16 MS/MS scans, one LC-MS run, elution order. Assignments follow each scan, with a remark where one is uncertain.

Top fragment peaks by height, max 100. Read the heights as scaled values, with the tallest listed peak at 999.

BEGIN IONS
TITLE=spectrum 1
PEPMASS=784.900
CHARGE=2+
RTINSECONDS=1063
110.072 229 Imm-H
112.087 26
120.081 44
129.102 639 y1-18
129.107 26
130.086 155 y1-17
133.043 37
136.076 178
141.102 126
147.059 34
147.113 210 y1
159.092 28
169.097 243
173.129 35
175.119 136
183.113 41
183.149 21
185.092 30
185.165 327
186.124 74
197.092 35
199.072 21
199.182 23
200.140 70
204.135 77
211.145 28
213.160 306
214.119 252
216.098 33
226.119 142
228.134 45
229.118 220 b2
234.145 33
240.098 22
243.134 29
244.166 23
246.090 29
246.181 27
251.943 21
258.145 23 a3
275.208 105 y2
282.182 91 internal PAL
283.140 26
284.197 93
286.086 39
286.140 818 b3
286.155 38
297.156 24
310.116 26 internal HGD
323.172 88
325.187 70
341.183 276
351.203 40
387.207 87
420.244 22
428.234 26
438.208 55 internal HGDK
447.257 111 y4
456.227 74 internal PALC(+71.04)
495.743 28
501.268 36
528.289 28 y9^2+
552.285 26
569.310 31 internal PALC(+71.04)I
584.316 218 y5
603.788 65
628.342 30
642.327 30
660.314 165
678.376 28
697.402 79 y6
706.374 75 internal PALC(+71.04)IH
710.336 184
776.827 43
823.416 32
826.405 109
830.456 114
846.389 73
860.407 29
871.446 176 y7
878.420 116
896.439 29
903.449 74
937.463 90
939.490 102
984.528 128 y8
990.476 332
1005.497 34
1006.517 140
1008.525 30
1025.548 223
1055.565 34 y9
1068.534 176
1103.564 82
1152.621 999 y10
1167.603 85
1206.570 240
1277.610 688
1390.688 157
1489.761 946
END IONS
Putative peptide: LDGMPALC(+71.04)IHGDKK
P(correct): 90%

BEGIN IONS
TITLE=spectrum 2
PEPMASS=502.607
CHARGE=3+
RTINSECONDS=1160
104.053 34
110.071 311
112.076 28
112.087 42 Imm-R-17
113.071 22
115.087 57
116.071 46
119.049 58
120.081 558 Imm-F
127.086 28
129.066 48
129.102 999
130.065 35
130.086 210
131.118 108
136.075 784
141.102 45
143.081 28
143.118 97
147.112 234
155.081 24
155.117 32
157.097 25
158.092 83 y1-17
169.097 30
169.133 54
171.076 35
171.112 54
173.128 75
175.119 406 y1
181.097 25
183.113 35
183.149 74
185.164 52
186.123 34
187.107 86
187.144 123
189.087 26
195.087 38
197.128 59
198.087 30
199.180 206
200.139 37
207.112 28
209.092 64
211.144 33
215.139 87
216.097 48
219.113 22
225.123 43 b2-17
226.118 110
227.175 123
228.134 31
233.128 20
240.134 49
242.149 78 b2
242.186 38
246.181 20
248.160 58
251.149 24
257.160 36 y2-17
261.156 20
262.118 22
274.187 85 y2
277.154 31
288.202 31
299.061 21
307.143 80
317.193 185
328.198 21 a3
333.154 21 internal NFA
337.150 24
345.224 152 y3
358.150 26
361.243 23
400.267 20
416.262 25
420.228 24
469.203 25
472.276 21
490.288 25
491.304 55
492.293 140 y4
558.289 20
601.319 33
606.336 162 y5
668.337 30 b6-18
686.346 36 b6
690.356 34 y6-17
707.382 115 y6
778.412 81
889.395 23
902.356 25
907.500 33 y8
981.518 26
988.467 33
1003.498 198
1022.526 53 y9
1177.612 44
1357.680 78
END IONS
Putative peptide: LQNKN(+0.98)SLTNFAVR
P(correct): 95%

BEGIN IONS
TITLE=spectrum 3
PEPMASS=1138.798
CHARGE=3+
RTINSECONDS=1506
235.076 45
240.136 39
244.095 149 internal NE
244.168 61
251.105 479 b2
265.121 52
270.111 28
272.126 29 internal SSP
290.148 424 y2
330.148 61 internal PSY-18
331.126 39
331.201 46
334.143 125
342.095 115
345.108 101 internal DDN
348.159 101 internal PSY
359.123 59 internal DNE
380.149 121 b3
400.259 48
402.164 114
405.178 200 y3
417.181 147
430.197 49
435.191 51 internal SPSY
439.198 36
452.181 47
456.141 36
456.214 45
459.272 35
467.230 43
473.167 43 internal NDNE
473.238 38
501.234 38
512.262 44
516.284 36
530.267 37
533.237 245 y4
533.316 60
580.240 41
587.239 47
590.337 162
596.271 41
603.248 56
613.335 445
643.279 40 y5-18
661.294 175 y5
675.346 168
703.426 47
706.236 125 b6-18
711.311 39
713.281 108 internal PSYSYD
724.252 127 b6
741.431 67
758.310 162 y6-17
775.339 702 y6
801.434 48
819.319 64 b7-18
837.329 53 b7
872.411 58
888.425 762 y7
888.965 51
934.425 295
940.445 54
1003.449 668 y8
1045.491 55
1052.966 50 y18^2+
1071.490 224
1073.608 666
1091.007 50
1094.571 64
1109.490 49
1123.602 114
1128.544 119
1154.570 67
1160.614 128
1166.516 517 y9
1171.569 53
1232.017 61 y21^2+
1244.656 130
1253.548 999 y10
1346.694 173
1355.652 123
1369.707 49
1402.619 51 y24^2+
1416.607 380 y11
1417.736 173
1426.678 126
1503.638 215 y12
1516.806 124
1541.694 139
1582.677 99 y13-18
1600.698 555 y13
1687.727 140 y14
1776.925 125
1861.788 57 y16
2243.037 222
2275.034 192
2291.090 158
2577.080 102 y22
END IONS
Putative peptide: SYEDDNINDNEKDSSSPSYSYDINQQDDR at M+1
P(correct): 99%

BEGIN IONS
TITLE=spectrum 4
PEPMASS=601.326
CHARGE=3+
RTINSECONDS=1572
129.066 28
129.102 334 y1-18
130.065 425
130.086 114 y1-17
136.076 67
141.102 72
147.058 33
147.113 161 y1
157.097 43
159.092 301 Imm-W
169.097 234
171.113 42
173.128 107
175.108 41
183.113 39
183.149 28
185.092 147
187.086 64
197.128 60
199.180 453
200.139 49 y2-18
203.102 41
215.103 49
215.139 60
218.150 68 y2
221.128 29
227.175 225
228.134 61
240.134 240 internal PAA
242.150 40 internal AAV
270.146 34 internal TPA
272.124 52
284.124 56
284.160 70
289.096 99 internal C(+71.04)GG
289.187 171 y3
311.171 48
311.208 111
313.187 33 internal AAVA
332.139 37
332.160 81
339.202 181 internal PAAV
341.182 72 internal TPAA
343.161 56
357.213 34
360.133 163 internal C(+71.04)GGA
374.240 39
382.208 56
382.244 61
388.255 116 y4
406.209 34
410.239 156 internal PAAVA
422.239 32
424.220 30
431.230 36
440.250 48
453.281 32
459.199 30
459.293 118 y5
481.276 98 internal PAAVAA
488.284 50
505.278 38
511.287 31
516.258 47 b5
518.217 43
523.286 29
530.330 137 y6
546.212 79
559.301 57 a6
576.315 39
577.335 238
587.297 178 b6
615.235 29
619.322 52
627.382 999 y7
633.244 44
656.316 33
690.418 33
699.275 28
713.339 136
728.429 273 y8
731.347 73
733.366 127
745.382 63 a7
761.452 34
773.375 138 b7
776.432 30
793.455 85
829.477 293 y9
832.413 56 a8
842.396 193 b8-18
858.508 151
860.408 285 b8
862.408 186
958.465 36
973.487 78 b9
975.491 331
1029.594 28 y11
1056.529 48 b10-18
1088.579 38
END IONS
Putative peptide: KVC(+71.04)GGAWSLTTPAAVAAK
P(correct): 70%
Runners-up: none of these 30%

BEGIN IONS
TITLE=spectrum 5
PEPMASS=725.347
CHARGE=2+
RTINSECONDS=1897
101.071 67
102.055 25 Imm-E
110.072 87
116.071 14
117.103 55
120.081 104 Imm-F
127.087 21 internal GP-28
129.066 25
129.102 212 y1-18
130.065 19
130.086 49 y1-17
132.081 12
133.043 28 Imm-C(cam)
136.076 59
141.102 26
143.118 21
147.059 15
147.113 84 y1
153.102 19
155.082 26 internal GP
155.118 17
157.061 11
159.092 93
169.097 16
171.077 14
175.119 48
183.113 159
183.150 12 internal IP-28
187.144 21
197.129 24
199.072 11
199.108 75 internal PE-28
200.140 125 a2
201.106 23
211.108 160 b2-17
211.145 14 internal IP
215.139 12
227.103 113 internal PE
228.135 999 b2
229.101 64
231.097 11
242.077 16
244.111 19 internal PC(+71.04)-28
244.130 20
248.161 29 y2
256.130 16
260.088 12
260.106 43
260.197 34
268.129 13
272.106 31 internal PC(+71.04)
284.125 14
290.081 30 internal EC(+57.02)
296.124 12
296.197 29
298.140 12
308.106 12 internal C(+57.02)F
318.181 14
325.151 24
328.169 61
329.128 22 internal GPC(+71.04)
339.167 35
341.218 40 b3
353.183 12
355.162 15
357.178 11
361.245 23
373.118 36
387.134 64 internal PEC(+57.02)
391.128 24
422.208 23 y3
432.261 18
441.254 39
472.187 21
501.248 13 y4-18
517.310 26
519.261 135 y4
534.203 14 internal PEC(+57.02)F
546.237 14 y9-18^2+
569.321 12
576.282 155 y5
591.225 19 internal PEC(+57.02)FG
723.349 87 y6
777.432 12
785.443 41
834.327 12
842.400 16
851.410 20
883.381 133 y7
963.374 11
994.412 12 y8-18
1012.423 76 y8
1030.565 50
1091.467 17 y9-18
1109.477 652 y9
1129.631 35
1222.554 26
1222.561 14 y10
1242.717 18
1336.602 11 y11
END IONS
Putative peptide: INIPEC(+57.02)FGPC(+71.04)TK
P(correct): 90%

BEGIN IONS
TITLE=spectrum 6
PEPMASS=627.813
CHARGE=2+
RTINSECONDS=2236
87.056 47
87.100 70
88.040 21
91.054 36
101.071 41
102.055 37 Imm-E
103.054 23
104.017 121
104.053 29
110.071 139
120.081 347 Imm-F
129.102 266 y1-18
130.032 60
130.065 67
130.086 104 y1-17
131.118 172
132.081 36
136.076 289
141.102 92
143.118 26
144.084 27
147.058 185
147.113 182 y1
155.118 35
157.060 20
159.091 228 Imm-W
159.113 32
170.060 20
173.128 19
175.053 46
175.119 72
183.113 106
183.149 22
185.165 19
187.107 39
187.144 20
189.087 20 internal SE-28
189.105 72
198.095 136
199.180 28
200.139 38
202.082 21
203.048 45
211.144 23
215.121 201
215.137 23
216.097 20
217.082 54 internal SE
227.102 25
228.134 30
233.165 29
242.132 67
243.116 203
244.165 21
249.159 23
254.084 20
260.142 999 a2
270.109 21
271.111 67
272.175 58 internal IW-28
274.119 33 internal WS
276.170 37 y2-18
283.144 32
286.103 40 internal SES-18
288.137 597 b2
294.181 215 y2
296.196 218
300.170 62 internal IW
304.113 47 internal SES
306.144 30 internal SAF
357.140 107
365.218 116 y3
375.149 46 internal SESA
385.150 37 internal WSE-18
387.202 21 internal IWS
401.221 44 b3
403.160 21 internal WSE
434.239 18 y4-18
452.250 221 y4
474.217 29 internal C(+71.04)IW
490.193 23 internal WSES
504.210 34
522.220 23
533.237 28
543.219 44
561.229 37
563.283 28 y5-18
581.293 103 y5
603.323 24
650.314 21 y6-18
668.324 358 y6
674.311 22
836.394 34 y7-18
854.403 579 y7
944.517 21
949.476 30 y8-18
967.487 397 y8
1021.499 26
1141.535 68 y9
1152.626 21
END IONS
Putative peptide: LC(+71.04)IWSESAFK
P(correct): 90%

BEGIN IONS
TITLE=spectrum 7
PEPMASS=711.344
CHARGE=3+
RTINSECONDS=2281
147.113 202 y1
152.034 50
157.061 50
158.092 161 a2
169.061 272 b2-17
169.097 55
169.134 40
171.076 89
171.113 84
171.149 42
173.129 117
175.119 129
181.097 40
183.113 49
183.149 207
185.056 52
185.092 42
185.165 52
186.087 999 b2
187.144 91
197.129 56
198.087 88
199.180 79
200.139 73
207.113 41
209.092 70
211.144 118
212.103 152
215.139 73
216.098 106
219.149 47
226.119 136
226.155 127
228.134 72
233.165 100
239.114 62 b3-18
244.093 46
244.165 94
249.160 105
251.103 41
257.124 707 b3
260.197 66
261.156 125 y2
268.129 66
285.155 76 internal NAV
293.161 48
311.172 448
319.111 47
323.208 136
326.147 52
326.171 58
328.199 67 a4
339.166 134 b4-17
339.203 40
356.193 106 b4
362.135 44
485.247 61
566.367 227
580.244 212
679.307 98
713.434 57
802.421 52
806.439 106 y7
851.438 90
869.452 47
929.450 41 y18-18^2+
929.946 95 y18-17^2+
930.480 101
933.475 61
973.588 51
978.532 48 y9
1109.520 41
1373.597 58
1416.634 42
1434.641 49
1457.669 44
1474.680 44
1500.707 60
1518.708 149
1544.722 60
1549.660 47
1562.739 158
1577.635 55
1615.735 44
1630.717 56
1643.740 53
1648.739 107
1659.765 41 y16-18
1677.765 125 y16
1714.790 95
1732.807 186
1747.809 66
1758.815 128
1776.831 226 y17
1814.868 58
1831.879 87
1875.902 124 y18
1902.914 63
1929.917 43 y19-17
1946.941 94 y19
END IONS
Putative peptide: ANAVVDSGTSTITAPTSFLNK with a calcium ion in place of two protons (+37.947 Da) (unlocalised)
P(correct): 40%
Runners-up: none of these 60%

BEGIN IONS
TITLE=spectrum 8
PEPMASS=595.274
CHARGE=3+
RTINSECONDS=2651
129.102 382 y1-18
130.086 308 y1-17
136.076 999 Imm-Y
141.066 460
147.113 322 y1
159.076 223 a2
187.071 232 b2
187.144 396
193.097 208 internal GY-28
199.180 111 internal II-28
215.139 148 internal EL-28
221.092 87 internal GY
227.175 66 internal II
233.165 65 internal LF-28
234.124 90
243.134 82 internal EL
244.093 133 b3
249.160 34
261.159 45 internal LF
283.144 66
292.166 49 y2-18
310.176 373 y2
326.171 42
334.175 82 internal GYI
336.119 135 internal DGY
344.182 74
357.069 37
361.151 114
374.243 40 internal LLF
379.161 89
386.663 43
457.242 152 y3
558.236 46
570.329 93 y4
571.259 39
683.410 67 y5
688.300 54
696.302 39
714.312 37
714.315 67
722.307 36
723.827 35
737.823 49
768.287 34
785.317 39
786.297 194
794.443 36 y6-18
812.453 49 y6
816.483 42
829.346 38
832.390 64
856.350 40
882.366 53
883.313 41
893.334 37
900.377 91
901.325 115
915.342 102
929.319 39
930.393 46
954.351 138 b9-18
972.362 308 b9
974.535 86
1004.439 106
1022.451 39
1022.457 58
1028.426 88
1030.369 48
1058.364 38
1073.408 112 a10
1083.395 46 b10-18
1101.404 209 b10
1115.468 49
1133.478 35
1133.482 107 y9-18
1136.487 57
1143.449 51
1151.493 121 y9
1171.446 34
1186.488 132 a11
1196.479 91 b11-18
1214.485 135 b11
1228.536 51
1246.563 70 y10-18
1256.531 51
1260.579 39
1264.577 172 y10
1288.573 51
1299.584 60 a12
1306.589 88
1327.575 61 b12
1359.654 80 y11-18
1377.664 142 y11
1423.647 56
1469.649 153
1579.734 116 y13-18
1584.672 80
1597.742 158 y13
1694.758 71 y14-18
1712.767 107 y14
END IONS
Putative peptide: ADGYIIEGDELLFYK plus a calcium ion in place of two protons (+37.947 Da), site not determined
P(correct): 90%

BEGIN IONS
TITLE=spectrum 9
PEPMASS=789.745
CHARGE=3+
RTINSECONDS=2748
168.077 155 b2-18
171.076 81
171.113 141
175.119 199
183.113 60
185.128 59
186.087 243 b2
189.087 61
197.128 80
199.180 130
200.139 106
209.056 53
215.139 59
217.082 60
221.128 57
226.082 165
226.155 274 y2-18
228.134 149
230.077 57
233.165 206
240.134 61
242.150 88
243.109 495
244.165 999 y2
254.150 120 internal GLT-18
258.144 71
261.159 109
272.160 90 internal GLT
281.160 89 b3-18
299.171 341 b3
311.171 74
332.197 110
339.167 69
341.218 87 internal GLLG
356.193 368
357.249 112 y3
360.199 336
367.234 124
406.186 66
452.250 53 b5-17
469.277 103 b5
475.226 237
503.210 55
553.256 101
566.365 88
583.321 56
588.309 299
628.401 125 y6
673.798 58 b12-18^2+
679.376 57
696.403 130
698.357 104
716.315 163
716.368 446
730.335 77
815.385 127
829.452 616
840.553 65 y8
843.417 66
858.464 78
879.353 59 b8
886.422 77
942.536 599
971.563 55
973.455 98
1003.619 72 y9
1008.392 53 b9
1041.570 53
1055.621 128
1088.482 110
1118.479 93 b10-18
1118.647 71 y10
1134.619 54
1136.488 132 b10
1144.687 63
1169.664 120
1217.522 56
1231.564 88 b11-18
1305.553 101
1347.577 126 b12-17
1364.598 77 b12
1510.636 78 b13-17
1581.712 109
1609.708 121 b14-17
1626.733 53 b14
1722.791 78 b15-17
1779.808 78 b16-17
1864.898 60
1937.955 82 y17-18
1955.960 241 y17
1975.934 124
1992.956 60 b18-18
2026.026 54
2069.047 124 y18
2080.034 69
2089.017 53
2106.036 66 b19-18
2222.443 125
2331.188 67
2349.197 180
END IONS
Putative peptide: QGLLGENEEKLDYVLGLTLPK with a potassium ion in place of a proton (+37.956 Da) (unlocalised)
P(correct): 90%

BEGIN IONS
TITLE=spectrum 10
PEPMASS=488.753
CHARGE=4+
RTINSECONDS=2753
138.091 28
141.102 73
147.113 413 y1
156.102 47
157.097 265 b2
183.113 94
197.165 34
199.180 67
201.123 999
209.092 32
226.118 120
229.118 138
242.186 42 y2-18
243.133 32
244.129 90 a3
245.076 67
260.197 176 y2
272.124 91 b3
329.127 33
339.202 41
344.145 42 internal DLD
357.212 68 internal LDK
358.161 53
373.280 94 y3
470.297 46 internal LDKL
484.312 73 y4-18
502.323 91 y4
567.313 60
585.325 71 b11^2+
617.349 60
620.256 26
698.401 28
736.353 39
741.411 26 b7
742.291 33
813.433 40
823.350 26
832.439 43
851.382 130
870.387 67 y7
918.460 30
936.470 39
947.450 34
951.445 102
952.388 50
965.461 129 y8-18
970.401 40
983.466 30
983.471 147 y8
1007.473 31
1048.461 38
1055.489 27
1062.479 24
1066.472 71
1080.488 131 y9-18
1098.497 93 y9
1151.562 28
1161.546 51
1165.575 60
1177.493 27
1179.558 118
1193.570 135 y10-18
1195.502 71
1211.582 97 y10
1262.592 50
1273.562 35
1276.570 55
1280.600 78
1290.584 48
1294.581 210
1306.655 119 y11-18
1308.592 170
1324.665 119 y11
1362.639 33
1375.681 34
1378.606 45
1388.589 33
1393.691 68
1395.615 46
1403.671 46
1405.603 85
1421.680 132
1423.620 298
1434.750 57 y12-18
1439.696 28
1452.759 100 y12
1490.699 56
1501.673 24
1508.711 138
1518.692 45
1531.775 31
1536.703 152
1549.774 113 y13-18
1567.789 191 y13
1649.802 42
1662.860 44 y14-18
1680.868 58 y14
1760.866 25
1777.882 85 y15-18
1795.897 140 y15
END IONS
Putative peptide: GVDLDKLLDLSQDELIK and a calcium ion in place of two protons (+37.947 Da), position not fixed by the fragments
P(correct): 90%

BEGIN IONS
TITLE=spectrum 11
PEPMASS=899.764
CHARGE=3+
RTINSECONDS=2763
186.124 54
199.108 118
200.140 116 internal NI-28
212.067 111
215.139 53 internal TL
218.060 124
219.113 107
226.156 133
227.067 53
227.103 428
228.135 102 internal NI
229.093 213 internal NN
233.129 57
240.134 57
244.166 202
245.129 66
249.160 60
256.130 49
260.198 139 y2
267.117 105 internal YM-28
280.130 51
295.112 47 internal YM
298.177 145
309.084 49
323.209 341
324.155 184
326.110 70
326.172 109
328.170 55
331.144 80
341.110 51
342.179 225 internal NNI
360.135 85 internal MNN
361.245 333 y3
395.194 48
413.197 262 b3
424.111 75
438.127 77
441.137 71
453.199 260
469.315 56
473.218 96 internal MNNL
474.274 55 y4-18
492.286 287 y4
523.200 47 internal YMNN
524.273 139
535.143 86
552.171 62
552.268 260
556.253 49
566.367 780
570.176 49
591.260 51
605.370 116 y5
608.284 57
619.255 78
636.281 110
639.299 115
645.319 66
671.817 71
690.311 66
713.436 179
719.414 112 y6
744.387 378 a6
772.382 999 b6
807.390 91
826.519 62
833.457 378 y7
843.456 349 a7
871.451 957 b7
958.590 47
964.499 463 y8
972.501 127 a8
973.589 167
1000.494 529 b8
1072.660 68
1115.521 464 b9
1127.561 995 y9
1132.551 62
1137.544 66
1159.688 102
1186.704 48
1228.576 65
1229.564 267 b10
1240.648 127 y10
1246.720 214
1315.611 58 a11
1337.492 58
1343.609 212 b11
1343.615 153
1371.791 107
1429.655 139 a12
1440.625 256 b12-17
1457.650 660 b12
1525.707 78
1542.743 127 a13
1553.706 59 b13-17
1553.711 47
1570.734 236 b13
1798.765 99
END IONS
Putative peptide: C(+39.99)IRPYVVEDNNNIYMNNLMTLK
P(correct): 70%
Runners-up: none of these 30%

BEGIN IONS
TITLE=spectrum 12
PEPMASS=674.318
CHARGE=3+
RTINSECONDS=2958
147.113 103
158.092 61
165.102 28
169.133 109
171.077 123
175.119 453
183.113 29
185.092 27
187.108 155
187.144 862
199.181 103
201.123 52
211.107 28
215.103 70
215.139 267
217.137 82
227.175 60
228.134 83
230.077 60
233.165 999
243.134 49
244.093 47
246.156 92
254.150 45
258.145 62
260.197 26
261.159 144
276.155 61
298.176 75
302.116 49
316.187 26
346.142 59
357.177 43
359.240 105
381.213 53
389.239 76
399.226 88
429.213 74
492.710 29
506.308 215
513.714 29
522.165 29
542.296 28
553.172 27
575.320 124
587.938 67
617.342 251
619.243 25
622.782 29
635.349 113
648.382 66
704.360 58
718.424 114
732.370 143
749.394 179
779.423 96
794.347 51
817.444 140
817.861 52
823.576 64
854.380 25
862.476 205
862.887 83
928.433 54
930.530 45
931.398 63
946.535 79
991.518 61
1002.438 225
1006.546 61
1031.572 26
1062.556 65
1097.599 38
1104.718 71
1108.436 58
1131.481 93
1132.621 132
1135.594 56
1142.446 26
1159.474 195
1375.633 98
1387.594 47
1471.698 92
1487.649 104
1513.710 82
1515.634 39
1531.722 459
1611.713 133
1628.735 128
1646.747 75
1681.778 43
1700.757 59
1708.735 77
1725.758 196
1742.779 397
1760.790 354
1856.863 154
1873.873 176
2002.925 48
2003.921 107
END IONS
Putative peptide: unknown

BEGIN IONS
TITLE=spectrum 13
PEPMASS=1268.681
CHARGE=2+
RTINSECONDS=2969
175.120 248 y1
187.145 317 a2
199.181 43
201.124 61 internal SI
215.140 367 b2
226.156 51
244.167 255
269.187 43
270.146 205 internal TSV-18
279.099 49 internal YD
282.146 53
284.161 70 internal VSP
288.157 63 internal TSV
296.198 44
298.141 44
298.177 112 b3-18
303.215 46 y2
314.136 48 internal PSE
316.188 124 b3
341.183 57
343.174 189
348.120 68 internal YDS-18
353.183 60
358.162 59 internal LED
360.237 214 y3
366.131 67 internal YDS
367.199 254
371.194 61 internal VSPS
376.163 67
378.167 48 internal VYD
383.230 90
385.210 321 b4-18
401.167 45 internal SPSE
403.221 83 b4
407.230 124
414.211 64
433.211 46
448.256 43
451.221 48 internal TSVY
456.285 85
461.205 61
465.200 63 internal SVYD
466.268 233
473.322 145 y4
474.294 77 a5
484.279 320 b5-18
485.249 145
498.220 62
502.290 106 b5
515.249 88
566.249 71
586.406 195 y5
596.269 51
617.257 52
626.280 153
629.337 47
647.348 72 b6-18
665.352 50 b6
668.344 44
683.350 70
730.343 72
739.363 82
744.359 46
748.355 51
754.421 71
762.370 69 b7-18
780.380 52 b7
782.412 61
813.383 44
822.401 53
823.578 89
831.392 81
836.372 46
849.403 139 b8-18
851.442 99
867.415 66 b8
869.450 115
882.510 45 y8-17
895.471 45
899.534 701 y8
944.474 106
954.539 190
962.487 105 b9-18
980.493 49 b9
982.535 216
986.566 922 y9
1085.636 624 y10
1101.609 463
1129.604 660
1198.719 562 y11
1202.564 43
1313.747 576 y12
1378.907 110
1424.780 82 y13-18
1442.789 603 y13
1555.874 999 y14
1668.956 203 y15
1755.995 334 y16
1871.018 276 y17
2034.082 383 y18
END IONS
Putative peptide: TLTSVYDSILEDIVSPSEIIGKR at M+1
P(correct): 99%

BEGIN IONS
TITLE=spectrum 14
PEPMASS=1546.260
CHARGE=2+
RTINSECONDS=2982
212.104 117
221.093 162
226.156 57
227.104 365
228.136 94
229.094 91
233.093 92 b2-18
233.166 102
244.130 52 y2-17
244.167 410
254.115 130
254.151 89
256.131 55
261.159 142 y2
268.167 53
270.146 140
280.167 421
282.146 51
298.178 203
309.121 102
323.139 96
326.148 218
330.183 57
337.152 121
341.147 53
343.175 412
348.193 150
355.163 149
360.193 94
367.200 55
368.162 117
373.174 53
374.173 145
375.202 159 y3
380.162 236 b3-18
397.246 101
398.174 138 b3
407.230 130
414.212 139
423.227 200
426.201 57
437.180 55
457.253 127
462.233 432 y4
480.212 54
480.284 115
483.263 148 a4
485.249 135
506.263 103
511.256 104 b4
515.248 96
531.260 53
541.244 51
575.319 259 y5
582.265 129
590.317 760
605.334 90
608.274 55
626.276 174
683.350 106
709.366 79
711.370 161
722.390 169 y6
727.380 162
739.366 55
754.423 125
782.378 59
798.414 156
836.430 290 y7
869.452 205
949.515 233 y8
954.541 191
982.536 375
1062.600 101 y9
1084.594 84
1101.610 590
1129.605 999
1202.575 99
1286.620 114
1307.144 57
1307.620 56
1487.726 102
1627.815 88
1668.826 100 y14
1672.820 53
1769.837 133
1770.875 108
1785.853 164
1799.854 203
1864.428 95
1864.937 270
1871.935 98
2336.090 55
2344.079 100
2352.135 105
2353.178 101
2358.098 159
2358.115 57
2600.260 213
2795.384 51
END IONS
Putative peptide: YSFLLNPNNQQTSENEFILNFLSNNK at M+3
P(correct): 50%
Runners-up: YSFLLN(+0.98)PNNQQTSENEFILNFLSNNK at M+2 20%; YSFLLNPNN(+0.98)QQTSENEFILNFLSNNK at M+2 5%; none of these 25%
The extra dalton could be deamidation or an isotope peak.

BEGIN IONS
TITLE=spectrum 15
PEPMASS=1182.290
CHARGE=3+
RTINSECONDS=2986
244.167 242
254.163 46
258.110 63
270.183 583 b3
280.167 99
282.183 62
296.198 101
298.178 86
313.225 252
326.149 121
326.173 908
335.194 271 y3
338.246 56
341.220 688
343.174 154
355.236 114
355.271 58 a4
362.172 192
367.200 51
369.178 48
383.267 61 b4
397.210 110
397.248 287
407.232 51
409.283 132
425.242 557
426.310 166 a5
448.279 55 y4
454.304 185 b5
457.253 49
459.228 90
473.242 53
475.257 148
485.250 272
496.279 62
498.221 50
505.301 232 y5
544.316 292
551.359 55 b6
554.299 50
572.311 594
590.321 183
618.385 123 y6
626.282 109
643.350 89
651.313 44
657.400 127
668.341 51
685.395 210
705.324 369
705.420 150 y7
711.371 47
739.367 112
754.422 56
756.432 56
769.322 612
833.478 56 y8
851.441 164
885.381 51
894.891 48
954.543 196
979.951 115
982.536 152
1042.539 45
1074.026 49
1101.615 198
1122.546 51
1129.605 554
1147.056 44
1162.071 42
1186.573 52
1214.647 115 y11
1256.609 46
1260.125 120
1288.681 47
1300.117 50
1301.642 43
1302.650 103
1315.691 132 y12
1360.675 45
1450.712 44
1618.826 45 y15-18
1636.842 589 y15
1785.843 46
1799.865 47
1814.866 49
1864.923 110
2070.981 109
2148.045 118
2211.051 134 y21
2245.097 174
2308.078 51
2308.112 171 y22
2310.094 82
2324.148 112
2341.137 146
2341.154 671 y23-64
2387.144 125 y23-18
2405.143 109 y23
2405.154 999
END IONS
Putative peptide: LGVIAPIDVFIPPGPTGM(+15.99)DPSHTSFFQSLGISTK at M+2
P(correct): 50%
Runners-up: LGVIAPIDVFIPP(+15.99)GPTGMDPSHTSFFQSLGISTK at M+2 35%; LGVIAPIDVFIPPGP(+15.99)TGMDPSHTSFFQSLGISTK at M+2 5%
The fragments leave the site open.

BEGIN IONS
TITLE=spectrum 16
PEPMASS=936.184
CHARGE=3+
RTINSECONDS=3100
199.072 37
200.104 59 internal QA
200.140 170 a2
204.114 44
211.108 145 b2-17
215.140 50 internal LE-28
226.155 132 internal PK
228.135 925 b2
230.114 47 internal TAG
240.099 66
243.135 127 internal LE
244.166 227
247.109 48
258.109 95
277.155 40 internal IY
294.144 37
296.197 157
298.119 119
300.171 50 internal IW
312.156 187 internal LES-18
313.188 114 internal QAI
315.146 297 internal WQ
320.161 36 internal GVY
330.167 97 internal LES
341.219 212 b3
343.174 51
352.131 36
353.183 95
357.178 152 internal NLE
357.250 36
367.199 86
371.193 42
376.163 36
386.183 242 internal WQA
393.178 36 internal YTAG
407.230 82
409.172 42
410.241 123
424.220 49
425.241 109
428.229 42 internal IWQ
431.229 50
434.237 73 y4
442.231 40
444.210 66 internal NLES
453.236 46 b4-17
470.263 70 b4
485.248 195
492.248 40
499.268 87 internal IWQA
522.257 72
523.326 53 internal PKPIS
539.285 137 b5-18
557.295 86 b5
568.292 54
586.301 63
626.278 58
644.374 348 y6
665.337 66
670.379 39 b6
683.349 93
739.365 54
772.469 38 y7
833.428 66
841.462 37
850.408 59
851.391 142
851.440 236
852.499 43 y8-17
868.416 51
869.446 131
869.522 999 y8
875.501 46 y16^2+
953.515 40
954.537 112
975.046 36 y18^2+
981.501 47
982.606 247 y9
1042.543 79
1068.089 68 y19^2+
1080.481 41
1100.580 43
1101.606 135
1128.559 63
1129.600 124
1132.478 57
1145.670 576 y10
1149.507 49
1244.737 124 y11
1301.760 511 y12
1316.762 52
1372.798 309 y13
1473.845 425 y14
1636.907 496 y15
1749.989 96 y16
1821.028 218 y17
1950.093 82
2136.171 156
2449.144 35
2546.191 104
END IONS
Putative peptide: INLESIWQAIYTAGVYLPKPISTAR at M+2
P(correct): 99%

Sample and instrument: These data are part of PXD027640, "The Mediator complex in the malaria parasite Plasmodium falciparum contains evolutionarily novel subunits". Sampled organism(s): Plasmodium falciparum 3D7. The sample: strain: 3D7; genotype: PfMed31 HA-tagged; treatment: bait: PfMed31-HA. Protease used: trypsin. Instrument: Q Exactive.